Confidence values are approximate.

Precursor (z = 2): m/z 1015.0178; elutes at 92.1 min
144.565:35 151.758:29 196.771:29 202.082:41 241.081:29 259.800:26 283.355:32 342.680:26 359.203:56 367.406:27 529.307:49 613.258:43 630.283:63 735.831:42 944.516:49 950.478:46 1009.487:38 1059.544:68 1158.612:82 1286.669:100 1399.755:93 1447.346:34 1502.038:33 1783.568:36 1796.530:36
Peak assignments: 1286.669 is y12, 1399.755 is y13, 1158.612 is y11, 1059.544 is y10, 630.283 is b6, 359.203 is y3, 944.516 is y9, 529.307 is y5, 613.258 is b6-NH3, 202.082 is b2
Top hit: NSNSNIIQVDQSSLGLPSR
Reliability: 90%
PTMs: none
Chemical formula: C83H141N27O32
Mass error: -1.3 ppm
Intensity explained: 56%

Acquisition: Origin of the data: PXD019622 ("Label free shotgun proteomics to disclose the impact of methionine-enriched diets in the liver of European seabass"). The biological source of the sample is Dicentrarchus labrax. Experimental condition: material: liver; time: 85 days of feeding. The peptides come from proteins digested with trypsin. Analysis was carried out on Q Exactive.